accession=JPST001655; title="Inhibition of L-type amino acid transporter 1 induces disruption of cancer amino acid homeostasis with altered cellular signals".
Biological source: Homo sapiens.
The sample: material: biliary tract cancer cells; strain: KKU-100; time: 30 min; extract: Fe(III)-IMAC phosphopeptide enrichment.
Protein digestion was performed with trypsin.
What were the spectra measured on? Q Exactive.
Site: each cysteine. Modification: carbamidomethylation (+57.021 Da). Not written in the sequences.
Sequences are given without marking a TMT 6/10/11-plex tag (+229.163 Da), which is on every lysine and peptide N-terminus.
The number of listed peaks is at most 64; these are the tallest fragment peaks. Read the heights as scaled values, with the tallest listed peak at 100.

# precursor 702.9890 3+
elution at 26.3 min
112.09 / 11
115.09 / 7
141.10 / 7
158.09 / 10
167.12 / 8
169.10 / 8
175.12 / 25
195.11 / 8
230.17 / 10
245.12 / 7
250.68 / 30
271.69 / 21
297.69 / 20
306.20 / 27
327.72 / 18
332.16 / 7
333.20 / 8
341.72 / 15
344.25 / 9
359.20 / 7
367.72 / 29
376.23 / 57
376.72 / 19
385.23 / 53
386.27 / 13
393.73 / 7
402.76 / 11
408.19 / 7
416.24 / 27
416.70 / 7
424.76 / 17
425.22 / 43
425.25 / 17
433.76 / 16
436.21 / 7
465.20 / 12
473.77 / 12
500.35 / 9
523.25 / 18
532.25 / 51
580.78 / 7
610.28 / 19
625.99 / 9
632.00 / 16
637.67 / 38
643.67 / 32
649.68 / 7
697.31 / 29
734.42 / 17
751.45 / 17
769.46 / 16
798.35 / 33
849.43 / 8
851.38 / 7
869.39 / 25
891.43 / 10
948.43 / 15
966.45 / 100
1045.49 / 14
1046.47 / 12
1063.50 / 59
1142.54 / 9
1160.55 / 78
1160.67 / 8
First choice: RRS(ph)AS(ph)PPPATSSSSSSR
Reliability: very strong, 99%
Alternatives: -
Molecular formula: C75[13C]4H138N27[15N]O35P2
Theoretical neutral mass: 2105.9459 Da
Share of listed intensity explained: 57%
Bonds covered: 12 of 16
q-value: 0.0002
Species: Homo sapiens
Peak annotations:
mz,ion
175.12,y1
436.21,y4
523.25,y5
610.28,y6
697.31,y7
798.35,y8
869.39,y9
966.45,y10
1063.50,y11
532.25,y11++
1160.55,y12
580.78,y12++
386.27,b1
271.69,b2++
158.09,y1-NH3
245.12,y2-NH3
332.16,y3-NH3
851.38,y9-H2O
948.43,y10-H2O
1045.49,y11-H2O
1046.47,y11-NH3
1142.54,y12-H2O
306.20,b3-H3PO4++
341.72,b4-H3PO4++
849.43,b5-H3PO4
425.22,b5-H3PO4++
465.20,b5-H2O++
141.10,internal PA-CO
167.12,internal PP-CO
169.10,internal PA
195.11,internal PP
112.09,imm(R-NH3)
230.17,intact tag